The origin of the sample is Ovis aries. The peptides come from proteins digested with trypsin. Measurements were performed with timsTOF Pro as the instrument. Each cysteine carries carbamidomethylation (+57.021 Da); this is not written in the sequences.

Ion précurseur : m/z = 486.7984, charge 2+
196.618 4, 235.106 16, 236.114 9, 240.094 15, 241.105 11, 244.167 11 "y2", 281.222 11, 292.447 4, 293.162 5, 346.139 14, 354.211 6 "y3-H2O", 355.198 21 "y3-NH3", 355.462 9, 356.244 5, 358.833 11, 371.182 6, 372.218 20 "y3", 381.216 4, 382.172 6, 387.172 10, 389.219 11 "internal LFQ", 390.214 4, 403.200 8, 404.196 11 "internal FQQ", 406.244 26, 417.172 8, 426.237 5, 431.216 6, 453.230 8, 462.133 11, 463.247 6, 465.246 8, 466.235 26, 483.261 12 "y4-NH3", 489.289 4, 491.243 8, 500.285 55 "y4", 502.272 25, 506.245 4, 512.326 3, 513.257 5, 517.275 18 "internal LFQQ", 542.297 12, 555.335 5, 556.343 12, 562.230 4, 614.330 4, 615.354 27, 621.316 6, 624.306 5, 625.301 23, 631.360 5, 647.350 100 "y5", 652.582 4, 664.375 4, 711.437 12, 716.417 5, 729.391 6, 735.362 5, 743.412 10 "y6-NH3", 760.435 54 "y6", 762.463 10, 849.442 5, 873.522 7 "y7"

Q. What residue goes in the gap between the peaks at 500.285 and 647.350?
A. The gap is 147.065, which matches phenylalanine (F), residue mass 147.068.

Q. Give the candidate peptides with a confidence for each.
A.
1) VLLFQQPK [confident]

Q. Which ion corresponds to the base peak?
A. m/z: 647.350 | Ion: y5 | Description: the last 5 residues (FQQPK), charge 1+

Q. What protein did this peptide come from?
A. Integrin alpha-L (ITGAL, Q4QWZ2), residues 430 to 437 (not unique: other genes encoding it, 2).